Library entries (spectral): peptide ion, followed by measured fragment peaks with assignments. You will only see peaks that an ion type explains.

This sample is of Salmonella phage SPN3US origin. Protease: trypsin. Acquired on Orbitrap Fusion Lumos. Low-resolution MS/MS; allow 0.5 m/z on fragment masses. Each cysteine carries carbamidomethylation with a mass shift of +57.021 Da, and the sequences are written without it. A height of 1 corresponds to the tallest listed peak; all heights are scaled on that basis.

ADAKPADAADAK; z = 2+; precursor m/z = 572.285
129.1 : 0.91 <y1-H2O>
147.2 : 0.09 <y1>
187.2 : 0.09 <b2>
200.2 : 0.30 <y2-H2O>
218.2 : 0.29 <y2>
258.1 : 0.04 <b3>
333.3 : 0.07 <y3>
368.3 : 0.04 <b4-H2O>
379.8 : 0.09 <y8²⁺>
404.3 : 0.04 <y4>
475.3 : 0.09 <y5>
479.3 : 0.06 <y10²⁺>
554.4 : 0.10 <b6>
661.3 : 0.05 <y7>
669.3 : 0.04 <b7>
740.5 : 0.08 <b8>
758.4 : 1.00 <y8>
759.4 : 0.09 <y8 iso1>
886.5 : 0.04 <y9>
926.5 : 0.08 <b10>
Estimated probability: 85%
Other candidates: ADAKPDAAADAK [10%]

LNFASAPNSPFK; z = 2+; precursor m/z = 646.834
120.2 : 1.00 <immonium F>
129.1 : 0.87 <y1-H2O>
147.1 : 0.54 <y1>
211.1 : 0.47 <b2-NH3>
228.1 : 0.98 <b2>
294.2 : 0.36 <y2>
373.2 : 0.35 <y3-H2O>
637.9 : 0.63 <parent-H2O²⁺>
689.3 : 0.58 <y6>
847.4 : 0.87 <y8>
848.4 : 0.43 <y8 iso1>
918.5 : 0.53 <y9>
1065.5 : 0.35 <y10>
Estimated probability: 99%